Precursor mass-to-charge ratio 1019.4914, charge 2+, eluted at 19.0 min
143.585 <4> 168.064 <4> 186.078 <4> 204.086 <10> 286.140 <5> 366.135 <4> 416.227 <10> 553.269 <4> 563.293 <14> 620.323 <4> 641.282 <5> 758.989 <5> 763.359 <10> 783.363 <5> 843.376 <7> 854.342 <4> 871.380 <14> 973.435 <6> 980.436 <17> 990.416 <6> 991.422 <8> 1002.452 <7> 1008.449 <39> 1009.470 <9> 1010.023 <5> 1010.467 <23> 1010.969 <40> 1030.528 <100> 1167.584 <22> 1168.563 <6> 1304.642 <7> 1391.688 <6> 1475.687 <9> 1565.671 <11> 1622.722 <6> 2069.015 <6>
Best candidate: NTKESSSHHPGIAEFPSRG (strong)
Modified residues: none; Molecular formula: C86H132N28O30; Calculated monoisotopic mass: 2036.9664 Da; Precursor mass error: +0.9 ppm; Share of listed intensity explained: 69%; Bonds covered: 8 of 18; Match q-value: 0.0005; Source protein: Fibrinogen alpha chain (FGA, P02671); Position in protein: 556-574; Taxon: Homo sapiens; Observed mass: 2036.968 Da
Ion assignments: 416.23 -> y4; 563.29 -> y5; 763.36 -> y7; 1030.53 -> y10; 1167.58 -> y11; 1304.64 -> y12; 1391.69 -> y13; 783.36 -> y15^2+; 871.38 -> b8; 1008.45 -> b9; 1475.69 -> b14; 991.42 -> b9-NH3; 1010.47 -> prec-H2O^2+; 1010.97 -> prec-NH3^2+

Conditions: The sample was prepared from Homo sapiens. Experimental condition: material: blood serum; clinical group: healthy; extract: endogenous peptides (below 10 kDa ultrafiltrate, C18 desalted). There was no protease digestion in this experiment. The peptides were measured on Q Exactive HF.